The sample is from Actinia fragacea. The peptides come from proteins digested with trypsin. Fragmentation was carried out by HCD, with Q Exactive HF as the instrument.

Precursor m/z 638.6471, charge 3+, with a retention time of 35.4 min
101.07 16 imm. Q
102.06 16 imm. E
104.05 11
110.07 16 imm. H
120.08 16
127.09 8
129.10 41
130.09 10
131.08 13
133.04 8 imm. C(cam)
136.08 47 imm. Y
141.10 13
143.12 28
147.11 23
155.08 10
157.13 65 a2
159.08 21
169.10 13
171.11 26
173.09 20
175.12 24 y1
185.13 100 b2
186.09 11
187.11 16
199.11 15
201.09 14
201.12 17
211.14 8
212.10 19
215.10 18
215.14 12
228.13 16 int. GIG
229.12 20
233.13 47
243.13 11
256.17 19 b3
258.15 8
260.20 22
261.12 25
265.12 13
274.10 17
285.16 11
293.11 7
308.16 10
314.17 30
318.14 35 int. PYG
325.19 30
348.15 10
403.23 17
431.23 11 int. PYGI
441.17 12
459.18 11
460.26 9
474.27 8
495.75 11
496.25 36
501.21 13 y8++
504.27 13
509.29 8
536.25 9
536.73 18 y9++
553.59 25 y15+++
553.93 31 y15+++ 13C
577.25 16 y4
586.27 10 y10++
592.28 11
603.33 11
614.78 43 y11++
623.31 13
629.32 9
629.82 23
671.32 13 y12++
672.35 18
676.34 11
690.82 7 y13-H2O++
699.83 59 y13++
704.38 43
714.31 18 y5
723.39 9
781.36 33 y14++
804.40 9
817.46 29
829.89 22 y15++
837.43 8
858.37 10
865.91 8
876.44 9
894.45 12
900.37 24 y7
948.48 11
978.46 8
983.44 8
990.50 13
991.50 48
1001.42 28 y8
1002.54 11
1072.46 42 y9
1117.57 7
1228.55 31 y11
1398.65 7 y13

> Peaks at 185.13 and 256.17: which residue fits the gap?
With a residue mass of 71.04, alanine (A) matches the gap of 71.04.

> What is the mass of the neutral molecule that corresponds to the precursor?
Mass (neutral) 1912.919 Da, computed as (m/z − 1.00728) × 3.

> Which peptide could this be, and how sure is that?
1) ALAPYGIGVATGEHC[Carbamidomethyl]QNR, 0.99